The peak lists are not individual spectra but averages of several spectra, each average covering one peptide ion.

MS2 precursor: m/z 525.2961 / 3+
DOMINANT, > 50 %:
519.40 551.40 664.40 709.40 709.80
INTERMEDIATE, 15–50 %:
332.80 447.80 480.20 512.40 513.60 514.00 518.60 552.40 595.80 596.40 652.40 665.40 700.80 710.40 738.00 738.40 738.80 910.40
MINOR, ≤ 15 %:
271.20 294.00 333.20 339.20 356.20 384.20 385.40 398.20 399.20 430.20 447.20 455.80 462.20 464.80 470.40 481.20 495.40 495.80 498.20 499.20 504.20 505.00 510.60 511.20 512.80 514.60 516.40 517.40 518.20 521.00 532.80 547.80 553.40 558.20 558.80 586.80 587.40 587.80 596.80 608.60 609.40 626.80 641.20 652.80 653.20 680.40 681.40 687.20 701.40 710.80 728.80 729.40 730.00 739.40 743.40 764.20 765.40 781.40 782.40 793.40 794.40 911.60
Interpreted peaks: 294.00 -> y(2)+ +FK | 480.20 -> y(3)+ +W | 551.40 -> y(4)+ +A | 664.40 -> y(5)+ +I | 793.40 -> y(6)+ +E | 447.80 -> y(7)++ +T | 595.80 -> y(10)++ +KPA | 652.40 -> y(11)++ +I | 709.40 -> y(12)++ +N | 738.40 -> y(13)++ +G | 271.20 -> b(3)+ +VGN | 384.20 -> b(4)+ +I | 609.40 -> b(6)+ +KP | 680.40 -> b(7)+ +A | 781.40 -> b(8)+ +T | 910.40 -> b(9)+ +E | 455.80 -> b(9)++ | 547.80 -> b(11)++ +IA | 462.20 -> y(3)-H2O+ | 512.40 -> b(5)+ or b(10)++ | 519.40 -> precursor-H2O+++ | 481.20 -> y(3)+ 13C | 552.40 -> y(4)+ 13C | 665.40 -> y(5)+ 13C | 782.40 -> b(8)+ 13C | 911.60 -> b(9)+ 13C
Assignment: VGNIKPATEIAWFK (0.99)
Elemental formula: C75H116N18O19 | Calculated monoisotopic mass: 1572.8664 Da | Matched intensity: 51%

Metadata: The sample comes from Danio rerio. Ions fragmented via CID. Fragments were measured at unit resolution, so match them within 0.5 m/z.